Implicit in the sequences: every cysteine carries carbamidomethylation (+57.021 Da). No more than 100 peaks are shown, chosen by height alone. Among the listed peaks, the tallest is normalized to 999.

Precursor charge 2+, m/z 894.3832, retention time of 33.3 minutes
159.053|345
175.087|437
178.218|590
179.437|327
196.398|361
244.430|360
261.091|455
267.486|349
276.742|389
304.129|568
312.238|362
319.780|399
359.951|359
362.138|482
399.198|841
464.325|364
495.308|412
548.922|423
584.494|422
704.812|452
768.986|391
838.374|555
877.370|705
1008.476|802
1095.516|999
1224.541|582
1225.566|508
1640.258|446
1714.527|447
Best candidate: M(ox)ETWESGIFEYHDK
Reliability: 45%
Alternative assignments: METW(ox)ESGIFEYHDK, 45%
The site of the modification is ambiguous.
Organism: Flavobacterium johnsoniae
Fragment assignments for the first candidate: 399.198: y3, 838.374: y6, 1008.476: y8, 1095.516: y9, 1224.541: y10

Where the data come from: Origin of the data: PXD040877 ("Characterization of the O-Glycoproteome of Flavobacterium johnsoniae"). The sample is from Flavobacterium johnsoniae UW101. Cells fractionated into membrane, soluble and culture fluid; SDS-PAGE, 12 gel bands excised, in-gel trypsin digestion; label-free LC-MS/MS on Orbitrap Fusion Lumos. Recorded for this sample: strain: UW101; extract: SDS-PAGE gel bands, trypsin digest. The proteins had been digested by trypsin. Instrument | Orbitrap Fusion Lumos.